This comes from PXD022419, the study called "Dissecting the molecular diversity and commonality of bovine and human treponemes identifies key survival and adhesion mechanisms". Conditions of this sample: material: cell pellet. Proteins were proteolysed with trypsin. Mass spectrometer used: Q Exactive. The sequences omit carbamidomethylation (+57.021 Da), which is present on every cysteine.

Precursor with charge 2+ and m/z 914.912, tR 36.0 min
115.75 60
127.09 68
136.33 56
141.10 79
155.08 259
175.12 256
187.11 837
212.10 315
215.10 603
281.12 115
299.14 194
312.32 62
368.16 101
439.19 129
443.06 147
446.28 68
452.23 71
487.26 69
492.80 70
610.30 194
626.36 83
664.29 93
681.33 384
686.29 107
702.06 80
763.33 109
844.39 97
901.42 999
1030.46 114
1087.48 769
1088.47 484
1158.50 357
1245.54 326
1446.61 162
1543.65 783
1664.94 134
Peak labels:
m/z 127.09: int(PG-CO)
m/z 155.08: int(PG)
m/z 175.12: y1
m/z 187.11: a2
m/z 212.10: int(PGG)
m/z 215.10: b2
m/z 299.14: int(PGGS)
m/z 452.23: y4
m/z 610.30: y6
m/z 664.29: y7-NH3
m/z 681.33: y7
m/z 686.29: y15-H2O²⁺
m/z 763.33: y17-H2O²⁺
m/z 844.39: y8
m/z 901.42: y9
m/z 1030.46: y10
m/z 1087.48: y11
m/z 1158.50: y12
m/z 1245.54: y13
m/z 1446.61: y16
m/z 1543.65: y17
Top candidate: DVAPGGSSAGEGYAGTGGYR - 99%
Modified residues: none; Matched intensity: 80%; Bond coverage: 13 of 19; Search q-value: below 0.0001